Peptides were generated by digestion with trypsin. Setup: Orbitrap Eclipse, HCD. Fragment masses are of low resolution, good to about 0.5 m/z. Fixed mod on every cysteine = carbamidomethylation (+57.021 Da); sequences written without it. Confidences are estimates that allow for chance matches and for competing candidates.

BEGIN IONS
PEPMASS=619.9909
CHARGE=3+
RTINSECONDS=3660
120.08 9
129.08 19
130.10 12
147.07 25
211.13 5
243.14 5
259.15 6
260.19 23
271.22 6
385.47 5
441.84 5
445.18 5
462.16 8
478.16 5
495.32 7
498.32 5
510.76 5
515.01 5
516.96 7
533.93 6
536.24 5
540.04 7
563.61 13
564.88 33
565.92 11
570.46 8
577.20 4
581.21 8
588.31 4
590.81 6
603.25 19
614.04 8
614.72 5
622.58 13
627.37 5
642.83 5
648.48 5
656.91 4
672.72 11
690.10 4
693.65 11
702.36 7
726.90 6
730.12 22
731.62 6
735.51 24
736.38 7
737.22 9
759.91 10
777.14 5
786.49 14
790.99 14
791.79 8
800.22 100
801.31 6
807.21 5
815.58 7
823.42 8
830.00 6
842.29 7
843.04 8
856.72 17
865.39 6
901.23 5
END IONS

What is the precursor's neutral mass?
It is 1856.951 Da, since (m/z − 1.00728) × 3 gives that value.

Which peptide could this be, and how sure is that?
EEVDVRREDLVEEIK - confident, 98%

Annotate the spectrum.
147.07 y1; 260.19 y2; 693.65 y11^2; 259.15 b2; 564.88 b9^2; 735.51 b12^2; 856.72 b14^2; 129.08 y1-H2O; 790.99 b13-H2O^2; 800.22 b13^2 or y13^2

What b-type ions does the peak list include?
b2, b9, b12 and b14.

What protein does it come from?
Histidine--tRNA ligase, cytoplasmic (HARS1, P12081), residues 485 to 499.

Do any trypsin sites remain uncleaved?
Yes: after R6 and R7 (2 in all).